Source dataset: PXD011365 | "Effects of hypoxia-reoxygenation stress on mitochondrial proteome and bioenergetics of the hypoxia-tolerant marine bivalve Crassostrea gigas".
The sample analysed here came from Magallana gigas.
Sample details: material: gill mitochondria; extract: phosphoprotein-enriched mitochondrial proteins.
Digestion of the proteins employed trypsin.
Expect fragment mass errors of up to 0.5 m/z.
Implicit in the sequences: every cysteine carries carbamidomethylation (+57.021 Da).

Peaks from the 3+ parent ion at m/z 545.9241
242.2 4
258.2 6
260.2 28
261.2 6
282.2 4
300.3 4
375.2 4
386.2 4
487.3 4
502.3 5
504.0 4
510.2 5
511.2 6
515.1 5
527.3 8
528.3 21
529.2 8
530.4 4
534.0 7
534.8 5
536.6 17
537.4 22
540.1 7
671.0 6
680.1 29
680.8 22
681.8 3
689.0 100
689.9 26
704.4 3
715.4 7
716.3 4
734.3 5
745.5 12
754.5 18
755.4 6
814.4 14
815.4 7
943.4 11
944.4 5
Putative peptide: KEEKEEETEEDIK
Posterior probability: 0.99
Mods: none; Elemental formula: C67H110N16O31; Mass error: -1.1 ppm; Share of listed intensity explained: 42%; Cleavages seen: 7 of 12; Neutral mass: 1634.750 Da
Interpreted peaks:
y2 260.2
y3 375.2
y6 734.3
y12^2 754.5
b2 258.2
b4 515.1
b8^2 502.3
b11^2 689.0
y2-18 242.2
b12^2 or y12-18^2 745.5
p-18^3 540.1